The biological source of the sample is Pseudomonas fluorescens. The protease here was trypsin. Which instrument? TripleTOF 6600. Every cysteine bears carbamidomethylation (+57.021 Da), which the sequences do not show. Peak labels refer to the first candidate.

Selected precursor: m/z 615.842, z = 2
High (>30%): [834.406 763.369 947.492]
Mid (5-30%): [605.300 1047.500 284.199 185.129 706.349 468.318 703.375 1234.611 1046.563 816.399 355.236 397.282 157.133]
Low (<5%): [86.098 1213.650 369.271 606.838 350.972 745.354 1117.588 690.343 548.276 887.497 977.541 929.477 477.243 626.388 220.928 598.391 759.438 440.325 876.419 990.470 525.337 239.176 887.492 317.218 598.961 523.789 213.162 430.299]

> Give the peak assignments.
834.406: y9
763.369: y8
947.492: y10
605.300: y6
284.199: b3
185.129: b2
706.349: y7
468.318: b5
1046.563: y11
816.399: y9-H2O
355.236: internal AVIA
397.282: b4
157.133: a2
86.098: Imm-L/I
606.838: p-H2O²⁺
745.354: y8-H2O
1117.588: y12
548.276: y5
929.477: y10-H2O
477.243: y4
626.388: b7
598.391: a7
440.325: a5
525.337: b6
523.789: y11²⁺
213.162: internal VI

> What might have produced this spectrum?
IAVIAGTGANSTR
Match confidence: firm

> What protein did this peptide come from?
4-hydroxy-tetrahydrodipicolinate synthase (dapA, C3KED4), residues 71 to 83.

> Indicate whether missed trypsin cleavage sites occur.
It has none.

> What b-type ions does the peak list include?
b2, b3, b4, b5, b6 and b7.

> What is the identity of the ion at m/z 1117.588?
m/z 1117.588 is labelled y12, which refers to the last 12 residues (AVIAGTGANSTR), charge 1+.